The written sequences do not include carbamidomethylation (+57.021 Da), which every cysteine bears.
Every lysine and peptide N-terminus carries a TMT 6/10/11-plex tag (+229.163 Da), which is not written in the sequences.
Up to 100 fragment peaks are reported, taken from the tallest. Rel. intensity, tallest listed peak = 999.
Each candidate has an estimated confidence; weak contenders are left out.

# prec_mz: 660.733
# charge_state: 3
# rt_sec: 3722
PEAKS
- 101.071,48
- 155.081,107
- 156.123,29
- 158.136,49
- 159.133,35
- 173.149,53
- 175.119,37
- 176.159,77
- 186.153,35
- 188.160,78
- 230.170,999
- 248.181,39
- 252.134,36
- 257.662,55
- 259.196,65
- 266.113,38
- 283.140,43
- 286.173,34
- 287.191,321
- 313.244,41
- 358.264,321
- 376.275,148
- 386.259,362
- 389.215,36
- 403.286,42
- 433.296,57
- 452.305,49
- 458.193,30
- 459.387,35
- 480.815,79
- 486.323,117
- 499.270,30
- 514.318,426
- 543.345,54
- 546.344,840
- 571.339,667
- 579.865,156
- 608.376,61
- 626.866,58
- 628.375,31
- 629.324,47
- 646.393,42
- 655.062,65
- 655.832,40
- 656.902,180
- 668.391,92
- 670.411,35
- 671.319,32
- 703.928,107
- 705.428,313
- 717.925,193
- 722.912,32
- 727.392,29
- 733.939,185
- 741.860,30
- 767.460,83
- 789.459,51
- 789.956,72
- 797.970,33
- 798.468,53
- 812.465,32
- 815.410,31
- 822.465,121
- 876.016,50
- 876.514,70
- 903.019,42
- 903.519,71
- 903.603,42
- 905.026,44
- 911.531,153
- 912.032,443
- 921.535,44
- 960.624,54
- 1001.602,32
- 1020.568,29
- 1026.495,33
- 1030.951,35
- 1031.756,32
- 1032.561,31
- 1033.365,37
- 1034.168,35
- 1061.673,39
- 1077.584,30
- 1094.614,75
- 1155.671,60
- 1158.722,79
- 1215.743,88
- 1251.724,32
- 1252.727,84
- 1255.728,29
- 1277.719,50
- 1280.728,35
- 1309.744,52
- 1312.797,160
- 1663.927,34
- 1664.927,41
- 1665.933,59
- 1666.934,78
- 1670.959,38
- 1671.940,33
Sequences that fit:
  GVQGPPGPTGKP(+15.99)GK [0.90]
PTMs: oxidation on P12 | Cleavages seen: 13 of 13 | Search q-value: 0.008 | Source protein: Collagen alpha-1(XI) chain (Col11a1, Q61245) | Position in protein: 563-576
Peak assignments:
376.275	y1
433.296	y2
546.344	y3
903.603	y4
452.305	y4(2+)
960.624	y5
480.815	y5(2+)
1061.673	y6
1158.722	y7
579.865	y7(2+)
1215.743	y8
608.376	y8(2+)
1312.797	y9
656.902	y9(2+)
705.428	y10(2+)
733.939	y11(2+)
797.970	y12(2+)
287.191	b1
386.259	b2
514.318	b3
571.339	b4
668.391	b5
822.465	b7
1020.568	b9
1077.584	b10
717.925	b11(2+)
789.459	y12-17(2+)
259.196	a1
358.264	a2
486.323	a3
543.345	a4
655.062	parent-17(3+)
155.081	int(GP)
252.134	int(GPP)
283.140	int(QGP)
767.460	int(PGPTGK)
101.071	imm Q
230.170	whole tag
789.956	y12-17(2+) 13C
798.468	y12(2+) 13C

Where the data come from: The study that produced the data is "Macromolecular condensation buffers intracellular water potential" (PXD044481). Sample species: Mus musculus. Protease used: trypsin. Fragmentation: HCD; instrument: Q Exactive.